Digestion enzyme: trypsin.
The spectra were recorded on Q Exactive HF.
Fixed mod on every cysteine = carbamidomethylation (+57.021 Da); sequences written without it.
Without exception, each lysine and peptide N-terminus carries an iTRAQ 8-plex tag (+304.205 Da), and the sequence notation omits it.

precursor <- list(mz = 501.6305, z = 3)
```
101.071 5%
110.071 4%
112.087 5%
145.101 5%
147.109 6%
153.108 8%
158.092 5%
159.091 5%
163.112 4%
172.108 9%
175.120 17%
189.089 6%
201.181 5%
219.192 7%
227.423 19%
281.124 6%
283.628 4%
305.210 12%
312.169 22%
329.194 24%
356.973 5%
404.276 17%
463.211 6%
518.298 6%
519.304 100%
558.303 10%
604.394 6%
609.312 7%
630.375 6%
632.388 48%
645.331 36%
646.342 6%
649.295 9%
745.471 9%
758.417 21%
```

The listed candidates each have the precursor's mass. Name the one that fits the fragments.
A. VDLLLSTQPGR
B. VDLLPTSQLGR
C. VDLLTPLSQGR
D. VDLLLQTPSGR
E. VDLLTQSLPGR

VDLLLSTQPGR, option A.

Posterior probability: 0.99
Ions assigned: imm. Q at 101.071; imm. R-NH3 at 112.087; y1-NH3 at 158.092; y1 at 175.120; internal ST at 189.089; tag ion at 305.210; y3-NH3 at 312.169; y3 at 329.194; b1 at 404.276; b2 at 519.304; y5 at 558.303; a3 at 604.394; b3 at 632.388; y6 at 645.331; b4 at 745.471; y7 at 758.417